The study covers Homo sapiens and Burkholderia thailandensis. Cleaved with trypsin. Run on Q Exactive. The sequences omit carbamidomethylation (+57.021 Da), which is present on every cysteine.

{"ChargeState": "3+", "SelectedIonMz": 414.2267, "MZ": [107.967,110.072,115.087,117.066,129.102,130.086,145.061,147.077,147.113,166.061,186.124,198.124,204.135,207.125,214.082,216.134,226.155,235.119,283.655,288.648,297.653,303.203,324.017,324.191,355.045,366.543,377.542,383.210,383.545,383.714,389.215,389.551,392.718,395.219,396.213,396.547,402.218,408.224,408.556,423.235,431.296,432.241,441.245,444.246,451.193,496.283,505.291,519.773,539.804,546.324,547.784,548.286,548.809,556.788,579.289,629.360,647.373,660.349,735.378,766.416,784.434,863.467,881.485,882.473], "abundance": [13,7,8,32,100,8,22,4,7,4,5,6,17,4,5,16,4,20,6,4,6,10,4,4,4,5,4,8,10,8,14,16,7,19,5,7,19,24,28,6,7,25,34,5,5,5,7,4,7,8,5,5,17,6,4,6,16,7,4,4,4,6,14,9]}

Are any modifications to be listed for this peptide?
No, none to report.

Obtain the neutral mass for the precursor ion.
Computed: 1239.658 Da. Method: (m/z − 1.00728) × 3.

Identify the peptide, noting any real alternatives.
GSSKPHTDKVGK
Confidence: 99%

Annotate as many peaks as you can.
y1 147.113 | y2 204.135 | y3 303.203 | y4 431.296 | y5 546.324 | y6 647.373 | y6^2 324.191 | y7 784.434 | y7^2 392.718 | y8 881.485 | y8^2 441.245 | y9^2 505.291 | y10^2 548.809 | y11^3 395.219 | b2 145.061 | b6^2 297.653 | b11^2 547.784 | y1-H2O 129.102 | y1-NH3 130.086 | y2-H2O 186.124 | y6-H2O 629.360 | y7-H2O 766.416 | y7-H2O^2 383.714 | y8-H2O 863.467 | y8-H2O^2 432.241 | y9-H2O^2 496.283 | y10-H2O^2 539.804 | b3-H2O 214.082 | b6-H2O^2 288.648 | a2 117.066 | p-H2O^3 408.224 | p-NH3^3 408.556 | internal-SK-H2O 198.124 | internal-PH-CO 207.125 | internal-SK 216.134 | internal-KP 226.155 | internal-PH 235.119 | internal-TDKV 444.246 | internal-PHTD 451.193 | internal-PHTDK 579.289 | imm. H 110.072 | b11^2 isotope 548.286